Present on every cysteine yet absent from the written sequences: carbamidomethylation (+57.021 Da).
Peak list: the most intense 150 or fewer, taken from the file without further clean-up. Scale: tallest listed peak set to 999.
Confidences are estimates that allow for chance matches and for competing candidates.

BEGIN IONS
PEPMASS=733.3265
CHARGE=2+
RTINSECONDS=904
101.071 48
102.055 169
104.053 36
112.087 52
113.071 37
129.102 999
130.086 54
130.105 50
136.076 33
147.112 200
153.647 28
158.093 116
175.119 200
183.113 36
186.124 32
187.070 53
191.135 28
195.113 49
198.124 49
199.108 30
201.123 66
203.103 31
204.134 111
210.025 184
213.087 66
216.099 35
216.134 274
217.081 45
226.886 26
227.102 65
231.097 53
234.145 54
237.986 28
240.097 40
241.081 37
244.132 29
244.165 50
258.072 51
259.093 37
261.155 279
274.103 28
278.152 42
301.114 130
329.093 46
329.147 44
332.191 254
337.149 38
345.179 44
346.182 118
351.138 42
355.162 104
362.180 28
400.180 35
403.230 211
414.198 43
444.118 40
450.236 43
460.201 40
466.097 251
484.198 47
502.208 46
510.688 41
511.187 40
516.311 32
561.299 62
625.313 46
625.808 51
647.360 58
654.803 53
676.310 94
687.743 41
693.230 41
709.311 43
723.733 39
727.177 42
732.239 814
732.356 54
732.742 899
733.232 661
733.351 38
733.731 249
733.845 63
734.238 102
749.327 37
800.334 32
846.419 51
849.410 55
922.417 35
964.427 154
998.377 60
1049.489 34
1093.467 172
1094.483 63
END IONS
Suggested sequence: [+42.0106]-DSKEDSDMLAAGGK, probability 0.99
PTMs: acetylation on the N-terminus | Precursor error: -1.2 ppm | Bonds covered: 11 of 13 | Protein: Reticulon-4 (RTN4, Q9NQC3) | Position in protein: 398-411 | Residues the ladder does not order: S2-K3, S6-D7
Matched peaks:
  147.11 y1 +K
  204.13 y2 +G
  261.16 y3 +G
  332.19 y4 +A
  403.23 y5 +A
  516.31 y6 +L
  647.36 y7 +M
  849.41 y9 +SD
  964.43 y10 +D
  1093.47 y11 +E
  654.80 y13^2 +SK
  502.21 b4
  129.10 y1-H2O
  130.09 y1-NH3
  186.12 y2-H2O
  244.13 y3-NH3
  355.16 b3-H2O
  484.20 b4-H2O
  217.08 a2
  345.18 a3
  460.20 int. SKED
  102.06 imm E
  104.05 imm M
  130.11 y1-H2O M+1

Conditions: Species sampled: Homo sapiens. The sample: run type: fraction series; material: post-mortem brain tissue; clinical group: dementia; fraction: ERLIC fraction 16. The proteins had been digested by trypsin. Fragmentation = HCD.